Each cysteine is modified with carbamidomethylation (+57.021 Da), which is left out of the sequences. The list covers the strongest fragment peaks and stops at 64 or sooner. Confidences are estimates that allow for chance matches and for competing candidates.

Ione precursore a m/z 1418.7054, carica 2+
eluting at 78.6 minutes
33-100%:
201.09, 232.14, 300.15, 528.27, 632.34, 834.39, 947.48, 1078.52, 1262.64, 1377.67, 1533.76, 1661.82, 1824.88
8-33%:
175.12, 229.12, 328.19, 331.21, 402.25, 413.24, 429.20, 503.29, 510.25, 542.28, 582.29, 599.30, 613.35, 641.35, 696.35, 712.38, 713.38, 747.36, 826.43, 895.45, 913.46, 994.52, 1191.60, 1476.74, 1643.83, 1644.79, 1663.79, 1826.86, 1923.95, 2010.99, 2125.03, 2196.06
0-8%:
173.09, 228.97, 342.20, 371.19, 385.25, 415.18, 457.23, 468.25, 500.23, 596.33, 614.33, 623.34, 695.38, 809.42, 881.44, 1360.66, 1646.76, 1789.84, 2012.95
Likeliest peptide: AEVIDIANSVYQGVDAIMLSDET(fo)AVGK 0.60; alternatively another sequence or form 0.40
Peak identities: 1533.76 y15 | 1824.88 y17 | 1078.52 y10 | 528.27 b5 | 300.15 b3 | 834.39 y8 | 1377.67 y13 | 1262.64 y12 | 947.48 y9 | 201.09 b2 | 632.34 y6 | 1661.82 y16 | 641.35 b6 | 1644.79 y16-NH3 | 1191.60 y11 | 328.19 internal VID | 1923.95 y18 | 413.24 b4 | 2125.03 y20 | 747.36 y7 | 712.38 b7 | 2196.06 y21 | 2010.99 y19 | 503.29 y5 | 1476.74 y14 | 913.46 b9 | 895.45 b9-H2O | 510.25 b5-H2O | 994.52 b10-H2O | 229.12 internal EV | 826.43 b8 | 1643.83 y16-H2O | 173.09 a2 | 342.20 internal EVI | 809.42 b8-NH3 | 385.25 a4 | 614.33 y6-H2O | 623.34 b6-H2O | 1360.66 b13

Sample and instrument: The sample: organism: Metallosphaera javensis; material: whole cells; treatment: none (host monoculture). Protein cleavage by trypsin. How were the spectra acquired? On Orbitrap Exploris 480, using HCD.